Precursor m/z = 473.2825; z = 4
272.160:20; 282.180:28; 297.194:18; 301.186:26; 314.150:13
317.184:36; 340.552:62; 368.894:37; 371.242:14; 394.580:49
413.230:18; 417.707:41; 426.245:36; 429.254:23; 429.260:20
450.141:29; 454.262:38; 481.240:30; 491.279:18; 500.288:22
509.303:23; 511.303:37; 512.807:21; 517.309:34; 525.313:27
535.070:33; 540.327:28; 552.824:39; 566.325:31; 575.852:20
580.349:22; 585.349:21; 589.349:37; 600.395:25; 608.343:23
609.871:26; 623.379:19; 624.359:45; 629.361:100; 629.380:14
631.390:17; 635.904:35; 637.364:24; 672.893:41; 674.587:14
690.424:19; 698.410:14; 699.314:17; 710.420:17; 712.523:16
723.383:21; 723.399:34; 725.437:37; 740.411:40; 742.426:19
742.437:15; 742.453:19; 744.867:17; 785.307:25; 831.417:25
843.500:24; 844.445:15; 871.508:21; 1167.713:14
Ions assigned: 301.186 [y(3)], 629.361 [y(6)], 742.453 [y(7)], 843.500 [y(8)], 1167.713 [y(11)], 371.242 [b(3)], 723.383 [b(6)], 426.245 [b(7)^2+], 511.303 [y(10)-H2O^2+], 575.852 [y(11)-NH3^2+], 491.279 [b(4)-NH3], 566.325 [b(10)-NH3^2+], 672.893 [b(12)-H2O^2+]
Candidates, best first: {"RTLHQSKPVTITVQGPK": 0.90}
Chemical formula: C83H144N26O24; Calculated mass: 1889.0847 Da; Precursor mass error: +8.6 ppm; Intensity explained: 23%; Backbone bonds with an ion: 7 of 16

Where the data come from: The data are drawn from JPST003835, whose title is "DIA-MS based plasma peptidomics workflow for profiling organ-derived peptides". Sample: Mus musculus. Sample conditions: material: liver; extract: endogenous peptide extract. Note that the peptides were measured with no protease digestion. Spectra from timsTOF HT.